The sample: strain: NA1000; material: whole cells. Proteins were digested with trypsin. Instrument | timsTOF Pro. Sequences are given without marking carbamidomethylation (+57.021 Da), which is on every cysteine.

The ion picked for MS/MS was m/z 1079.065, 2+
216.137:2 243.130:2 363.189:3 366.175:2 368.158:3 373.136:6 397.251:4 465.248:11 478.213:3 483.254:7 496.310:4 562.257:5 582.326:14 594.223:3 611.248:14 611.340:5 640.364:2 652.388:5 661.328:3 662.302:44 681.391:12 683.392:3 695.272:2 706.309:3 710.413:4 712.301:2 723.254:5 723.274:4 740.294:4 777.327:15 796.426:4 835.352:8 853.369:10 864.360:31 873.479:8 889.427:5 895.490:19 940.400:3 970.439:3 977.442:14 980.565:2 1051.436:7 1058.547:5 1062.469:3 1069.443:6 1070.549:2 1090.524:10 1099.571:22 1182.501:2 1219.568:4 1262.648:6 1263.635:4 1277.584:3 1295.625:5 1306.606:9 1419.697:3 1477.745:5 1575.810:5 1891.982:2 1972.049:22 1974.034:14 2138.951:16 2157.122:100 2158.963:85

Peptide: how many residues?
20 residues in total.

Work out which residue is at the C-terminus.
R (arginine).

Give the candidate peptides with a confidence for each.
GQPTVVVDVYPIDLVQSDGR
Assignment confidence: high, 99%

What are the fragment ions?
562.26 (y5); 661.33 (y6); 889.43 (y8); 1099.57 (y10); 1262.65 (y11); 1575.81 (y14); 1972.05 (y18); 483.25 (b5); 582.33 (b6); 681.39 (b7); 796.43 (b8); 895.49 (b9); 1058.55 (b10); 366.18 (b4-H2O); 465.25 (b5-H2O); 1070.55 (precursor-NH3++); 2157.12 (precursor); 496.31 (internal-PTVVV); 611.34 (internal-PTVVVD)

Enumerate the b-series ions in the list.
b5, b6, b7, b8, b9 and b10.

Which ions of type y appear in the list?
y5, y6, y8, y10, y11, y14 and y18.

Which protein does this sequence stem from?
DUF2849 domain-containing protein (CCNA_01176, A0A0H3C8U1), residues 47 to 66.

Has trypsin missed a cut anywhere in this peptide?
No, none.